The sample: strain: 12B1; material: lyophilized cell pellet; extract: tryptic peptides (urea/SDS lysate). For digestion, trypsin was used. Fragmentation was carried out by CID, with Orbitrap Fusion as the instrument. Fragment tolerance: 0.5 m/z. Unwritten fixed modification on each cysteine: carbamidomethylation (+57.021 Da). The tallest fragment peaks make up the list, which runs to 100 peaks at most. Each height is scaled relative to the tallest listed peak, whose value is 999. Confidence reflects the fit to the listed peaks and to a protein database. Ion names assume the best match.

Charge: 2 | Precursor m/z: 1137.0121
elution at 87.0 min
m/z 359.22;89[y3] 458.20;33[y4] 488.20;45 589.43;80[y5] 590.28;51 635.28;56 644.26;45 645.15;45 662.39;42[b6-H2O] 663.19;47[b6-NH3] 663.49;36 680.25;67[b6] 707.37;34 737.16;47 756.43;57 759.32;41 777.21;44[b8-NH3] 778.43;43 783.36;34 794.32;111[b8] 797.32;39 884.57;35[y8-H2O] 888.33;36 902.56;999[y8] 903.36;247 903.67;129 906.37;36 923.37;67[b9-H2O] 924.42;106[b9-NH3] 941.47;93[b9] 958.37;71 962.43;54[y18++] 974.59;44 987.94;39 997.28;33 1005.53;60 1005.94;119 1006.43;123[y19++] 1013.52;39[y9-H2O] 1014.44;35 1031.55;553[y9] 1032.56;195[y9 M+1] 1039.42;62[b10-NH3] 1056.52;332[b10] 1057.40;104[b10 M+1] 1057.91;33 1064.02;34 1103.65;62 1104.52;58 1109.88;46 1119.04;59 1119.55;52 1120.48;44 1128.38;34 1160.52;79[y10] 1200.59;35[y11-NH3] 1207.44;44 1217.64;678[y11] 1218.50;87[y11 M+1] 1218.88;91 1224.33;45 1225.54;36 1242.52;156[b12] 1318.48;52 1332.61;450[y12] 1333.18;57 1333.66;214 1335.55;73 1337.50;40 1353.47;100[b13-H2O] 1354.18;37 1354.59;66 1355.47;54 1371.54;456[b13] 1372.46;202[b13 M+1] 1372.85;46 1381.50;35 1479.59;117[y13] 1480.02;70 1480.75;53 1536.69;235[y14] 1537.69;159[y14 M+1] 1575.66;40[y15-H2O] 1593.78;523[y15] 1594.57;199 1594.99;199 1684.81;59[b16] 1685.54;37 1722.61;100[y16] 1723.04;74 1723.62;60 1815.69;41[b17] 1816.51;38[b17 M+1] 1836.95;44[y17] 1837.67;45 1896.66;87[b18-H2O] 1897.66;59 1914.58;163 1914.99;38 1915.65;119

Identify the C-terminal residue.
K, that is, lysine.

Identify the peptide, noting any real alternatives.
VYSSNEGGFDGEEPSEMVIVK
Chance of being right: 99%